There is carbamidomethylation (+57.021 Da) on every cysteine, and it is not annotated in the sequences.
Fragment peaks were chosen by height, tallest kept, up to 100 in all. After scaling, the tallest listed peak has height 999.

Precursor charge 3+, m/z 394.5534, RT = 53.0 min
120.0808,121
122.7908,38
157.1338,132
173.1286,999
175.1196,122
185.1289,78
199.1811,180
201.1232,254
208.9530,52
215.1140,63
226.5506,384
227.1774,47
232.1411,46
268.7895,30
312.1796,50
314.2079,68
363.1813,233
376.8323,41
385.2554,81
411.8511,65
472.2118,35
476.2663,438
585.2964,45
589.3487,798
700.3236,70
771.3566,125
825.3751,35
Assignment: LLALADLCHR - good, 90%
Mods: only the fixed ones
Molecular formula: C51H88N16O14S
Theoretical neutral mass: 1180.6387 Da
Precursor mass error: -0.2 ppm
Bond coverage: 7 of 9
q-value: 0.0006
Neutral mass: 1180.638 Da
Residues whose order the peaks leave open: A3-L4
Annotated peaks:
| m/z | ion |
|---|---|
| 175.12 | y1 |
| 312.18 | y2 |
| 472.21 | y3 |
| 585.30 | y4 |
| 700.32 | y5 |
| 771.36 | y6 |
| 227.18 | b2 |
| 199.18 | a2 |
Likely co-fragmented peptide: SLLIMGR/2 at m/z 395.24, with b2 201.12, y2 232.14, b3 314.21, y3 363.18, y4 476.27, y5 589.35

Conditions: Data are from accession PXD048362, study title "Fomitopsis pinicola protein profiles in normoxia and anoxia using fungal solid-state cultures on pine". The sample was obtained from Fomitopsis pinicola. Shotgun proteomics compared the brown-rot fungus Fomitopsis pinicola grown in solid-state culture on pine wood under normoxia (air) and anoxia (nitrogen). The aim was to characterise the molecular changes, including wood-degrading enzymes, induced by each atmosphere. Digestion: trypsin. Data were collected on Orbitrap Exploris 480.